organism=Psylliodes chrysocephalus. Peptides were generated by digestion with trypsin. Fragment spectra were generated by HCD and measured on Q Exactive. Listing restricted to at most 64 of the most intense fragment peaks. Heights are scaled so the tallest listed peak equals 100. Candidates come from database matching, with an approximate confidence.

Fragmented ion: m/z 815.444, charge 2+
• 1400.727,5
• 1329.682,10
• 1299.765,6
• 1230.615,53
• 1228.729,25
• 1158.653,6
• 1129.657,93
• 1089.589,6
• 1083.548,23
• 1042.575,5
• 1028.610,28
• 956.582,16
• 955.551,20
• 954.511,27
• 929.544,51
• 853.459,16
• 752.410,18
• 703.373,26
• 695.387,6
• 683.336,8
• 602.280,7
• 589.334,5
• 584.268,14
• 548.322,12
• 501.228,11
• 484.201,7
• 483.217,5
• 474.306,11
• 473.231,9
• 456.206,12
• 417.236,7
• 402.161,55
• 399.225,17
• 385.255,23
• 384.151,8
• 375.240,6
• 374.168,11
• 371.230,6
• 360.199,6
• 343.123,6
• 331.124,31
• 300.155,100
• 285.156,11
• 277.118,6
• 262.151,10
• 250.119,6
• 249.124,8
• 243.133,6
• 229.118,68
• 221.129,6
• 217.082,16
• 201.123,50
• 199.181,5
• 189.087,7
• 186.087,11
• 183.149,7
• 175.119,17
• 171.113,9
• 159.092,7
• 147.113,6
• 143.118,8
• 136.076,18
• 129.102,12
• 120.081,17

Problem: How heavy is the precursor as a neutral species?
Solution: (m/z − 1.00728) × 2 = 1628.873 Da.

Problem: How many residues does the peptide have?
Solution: 15 residues long.

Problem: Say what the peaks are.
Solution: y_1 = 175.119; y_2 = 262.151; y_4 = 474.306; y_5 = 589.334; y_6 = 703.373; y_8 = 929.544; y_9 = 1028.610; y_10 = 1129.657; y_11 = 1228.729; y_12 = 1299.765; b_2 = 217.082; b_3 = 331.124; b_4 = 402.161; b_5 = 501.228; b_6 = 602.280; b_4-18 = 384.151; b_5-18 = 483.217; b_5-17 = 484.201; b_6-18 = 584.268; b_7-18 = 683.336; a_2 = 189.087; a_4 = 374.168; int(NAV) = 285.156; int(AVTV) = 371.230

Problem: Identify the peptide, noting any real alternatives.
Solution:
1) SENAVTVLLNDVISR (99%)

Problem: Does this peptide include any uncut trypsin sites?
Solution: No missed sites.

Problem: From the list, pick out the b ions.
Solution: b2, b3, b4, b5 and b6.

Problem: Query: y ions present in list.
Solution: y1, y2, y4, y5, y6, y8, y9, y10, y11 and y12.

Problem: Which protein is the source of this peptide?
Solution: Uncharacterized protein (PSYICH_LOCUS4384, A0A9P0CR35), residues 452 to 466.